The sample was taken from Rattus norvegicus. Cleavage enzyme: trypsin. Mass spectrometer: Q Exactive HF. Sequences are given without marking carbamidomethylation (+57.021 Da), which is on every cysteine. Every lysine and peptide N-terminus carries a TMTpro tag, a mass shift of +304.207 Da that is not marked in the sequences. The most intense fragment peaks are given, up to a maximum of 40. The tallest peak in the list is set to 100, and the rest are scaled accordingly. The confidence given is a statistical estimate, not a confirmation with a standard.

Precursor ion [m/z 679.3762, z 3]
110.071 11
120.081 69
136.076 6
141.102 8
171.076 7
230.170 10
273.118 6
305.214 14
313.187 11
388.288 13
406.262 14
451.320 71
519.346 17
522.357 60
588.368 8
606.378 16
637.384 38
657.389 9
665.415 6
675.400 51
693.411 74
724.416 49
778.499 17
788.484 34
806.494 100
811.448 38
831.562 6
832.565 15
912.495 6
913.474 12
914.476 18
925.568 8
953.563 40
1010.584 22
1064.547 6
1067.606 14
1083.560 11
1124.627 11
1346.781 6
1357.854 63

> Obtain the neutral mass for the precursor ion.
M = (m/z − 1.00728) × 3 = 2035.107 Da.

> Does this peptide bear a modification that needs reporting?
No.

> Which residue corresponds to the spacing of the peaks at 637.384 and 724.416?
The peaks are 87.032 apart, matching serine (S) with residue mass 87.032.

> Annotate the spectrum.
451.320 y1+ +K | 522.357 y2+ +A | 637.384 y3+ +D | 724.416 y4+ +S | 811.448 y5+ +S | 912.495 y6+ +T | 1083.560 y9+ +GGG | 406.262 b1+ +T | 519.346 b2+ +I | 606.378 b3+ +S | 693.411 b4+ +S | 806.494 b5+ +L | 953.563 b6+ +F | 1010.584 b7+ +G | 1067.606 b8+ +G | 1124.627 b9+ +G | 588.368 b3-H2O+ | 675.400 b4-H2O+ | 788.484 b5-H2O+ | 665.415 a4+ | 778.499 a5+ | 925.568 a6+ | 273.118 internal GGGT | 120.081 imm F | 305.214 tag ion

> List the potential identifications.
{"TISSLFGGGTSSDAK": "99%"}

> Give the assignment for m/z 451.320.
You are looking at y1+ at m/z 451.320, which corresponds to the last residue (K), charge 1+.

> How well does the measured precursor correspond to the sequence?
Error -0.7 ppm vs. calculated m/z 679.3767.

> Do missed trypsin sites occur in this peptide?
None were missed.